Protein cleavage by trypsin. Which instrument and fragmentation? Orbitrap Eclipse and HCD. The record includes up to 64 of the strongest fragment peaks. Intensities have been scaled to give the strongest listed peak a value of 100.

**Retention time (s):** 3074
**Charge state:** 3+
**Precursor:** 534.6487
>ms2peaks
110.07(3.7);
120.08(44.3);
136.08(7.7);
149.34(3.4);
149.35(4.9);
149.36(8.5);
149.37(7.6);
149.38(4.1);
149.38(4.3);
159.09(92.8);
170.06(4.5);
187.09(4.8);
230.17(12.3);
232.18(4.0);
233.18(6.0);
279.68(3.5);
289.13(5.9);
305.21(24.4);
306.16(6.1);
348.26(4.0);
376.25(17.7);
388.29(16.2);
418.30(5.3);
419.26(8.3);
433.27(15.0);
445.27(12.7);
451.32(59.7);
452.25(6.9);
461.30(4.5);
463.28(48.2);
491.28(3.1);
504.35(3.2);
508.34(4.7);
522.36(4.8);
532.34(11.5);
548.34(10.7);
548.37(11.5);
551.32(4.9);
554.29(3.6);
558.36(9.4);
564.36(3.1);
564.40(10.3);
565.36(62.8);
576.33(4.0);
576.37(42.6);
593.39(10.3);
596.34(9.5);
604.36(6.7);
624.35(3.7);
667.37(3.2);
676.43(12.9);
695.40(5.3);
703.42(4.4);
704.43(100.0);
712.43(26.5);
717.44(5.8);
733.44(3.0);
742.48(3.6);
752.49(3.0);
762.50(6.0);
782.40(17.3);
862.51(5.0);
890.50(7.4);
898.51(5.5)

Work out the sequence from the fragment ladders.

Taking the precursor at m/z 534.6487 with its charge of 3+, we get a neutral mass of 1600.924 Da.

y series read C-terminus first; origin at water plus a proton (19.018):
y1 451.32: +432.30 = K(+304.21)
y2 565.36: +114.04 = N
y3 712.43: +147.07 = F
y4 898.51: +186.08 = W
Difference between MH+ and the last y ion: 703.42 = an unassigned stretch

b series, N-terminal residue first, counted from a proton (1.007):
b1 376.25: +375.24 = A with the terminal +304.21
b2 463.28: +87.03 = S
b3 576.37: +113.09 = L/I
b4 704.43: +128.06 = Q
b5 890.50: +186.07 = W
Beyond the last b ion, up to the whole peptide (MH+, less water): 693.42 = an unassigned stretch

The matching sequence is (+304.21)-ASLQWFNK(+304.21), which has a calculated mass of 1600.922 Da. The masses do not tell L from I, so that choice is not read from the ladders.

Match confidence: 0.99
Annotated peaks:
ion	m/z
imm. F	120.08
imm. W	159.09
tag ion	305.21
a1	348.26
b1	376.25
b2-H2O	445.27
y1	451.32
b2	463.28
y2-NH3	548.34
a3	548.37
b3-H2O	558.36
y2	565.36
b3	576.37
a4	676.43
y3-NH3	695.40
b4	704.43
y3	712.43
a5	862.51
b5	890.50
y4	898.51